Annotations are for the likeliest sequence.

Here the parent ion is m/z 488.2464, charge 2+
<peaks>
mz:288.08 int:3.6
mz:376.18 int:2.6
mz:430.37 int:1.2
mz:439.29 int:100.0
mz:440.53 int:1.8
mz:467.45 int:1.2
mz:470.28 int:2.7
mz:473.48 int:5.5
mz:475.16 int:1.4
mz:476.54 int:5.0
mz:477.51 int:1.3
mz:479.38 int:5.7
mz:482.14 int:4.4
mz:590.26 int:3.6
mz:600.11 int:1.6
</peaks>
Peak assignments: 288.08 -> y(2) +IR; 590.26 -> y(6); 479.38 -> precursor-H2O++
Peptide matches:
1. [+42.0106]-ASANSSAGIR (0.90)
Modified residues: acetylation on the N-terminus; Monoisotopic mass: 974.4781 Da; Bond coverage: 2 of 9; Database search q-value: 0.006; Protein's organism: Homo sapiens; Precursor neutral mass: 974.478 Da

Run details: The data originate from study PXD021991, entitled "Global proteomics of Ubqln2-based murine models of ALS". The study's record names Homo sapiens and Mus musculus. Sample details: material: hippocampus; tmt channels: Ubqln2 knockout and wild type littermates mixed; method: TMT10-plex SPS-MS3, Orbitrap Fusion; fraction: 1. Proteolytic enzyme: trypsin. Which fragmentation method? CID. The fragment scans are low resolution (about ±0.5 m/z).